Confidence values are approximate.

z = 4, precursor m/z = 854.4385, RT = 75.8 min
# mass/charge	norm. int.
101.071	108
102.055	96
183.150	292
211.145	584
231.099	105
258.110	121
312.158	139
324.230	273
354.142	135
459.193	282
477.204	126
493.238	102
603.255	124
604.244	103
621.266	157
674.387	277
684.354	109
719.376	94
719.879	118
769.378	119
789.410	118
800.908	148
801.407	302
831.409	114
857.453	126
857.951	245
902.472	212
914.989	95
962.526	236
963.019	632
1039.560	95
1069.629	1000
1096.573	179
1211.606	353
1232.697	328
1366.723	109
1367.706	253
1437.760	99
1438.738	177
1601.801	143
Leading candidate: TDLYSINIPLVESLSDDTKVYYAPIWENR (toss-up)
Precursor neutral mass: 3413.725 Da
Assigned peaks: 1211.606 y9, 902.472 b8-H2O, 1438.738 y11, 312.158 b3-H2O, 719.879 y11++, 493.238 b4, 102.055 immonium E

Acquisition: The biological material was derived from Saccharomyces cerevisiae. Recorded for this sample: material: mitochondria; genotype: wild type; method: Orbitrap Exploris 480, DDA positive mode. Peptides were generated by digestion with trypsin. Fragmentation = HCD.